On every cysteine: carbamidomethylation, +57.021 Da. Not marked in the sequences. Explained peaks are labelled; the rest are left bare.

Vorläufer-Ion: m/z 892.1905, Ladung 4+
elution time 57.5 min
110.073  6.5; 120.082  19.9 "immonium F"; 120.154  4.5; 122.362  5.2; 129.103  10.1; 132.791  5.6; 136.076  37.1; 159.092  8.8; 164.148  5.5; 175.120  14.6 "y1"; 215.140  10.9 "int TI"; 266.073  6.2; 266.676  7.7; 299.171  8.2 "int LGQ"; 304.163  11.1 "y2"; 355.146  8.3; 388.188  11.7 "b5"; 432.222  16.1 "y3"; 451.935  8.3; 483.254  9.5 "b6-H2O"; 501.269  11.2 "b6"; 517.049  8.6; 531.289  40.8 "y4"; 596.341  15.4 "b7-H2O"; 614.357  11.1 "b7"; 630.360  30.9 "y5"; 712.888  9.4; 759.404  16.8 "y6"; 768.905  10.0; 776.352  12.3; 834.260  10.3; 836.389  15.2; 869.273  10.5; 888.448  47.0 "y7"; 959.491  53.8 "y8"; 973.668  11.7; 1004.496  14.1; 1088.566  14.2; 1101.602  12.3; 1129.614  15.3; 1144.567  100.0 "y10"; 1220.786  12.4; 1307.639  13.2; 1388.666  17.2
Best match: ASGATILSTLAN[+0.9840]LEGEETFEAAMLGQAEEVVQER, 55% / ASGATILSTLANLEGEETFEAAMLGQAEEVVQER at M+1, 35%
Protein's organism: Homo sapiens

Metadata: organism=Homo sapiens. enzyme=trypsin. Method used for fragmentation: HCD.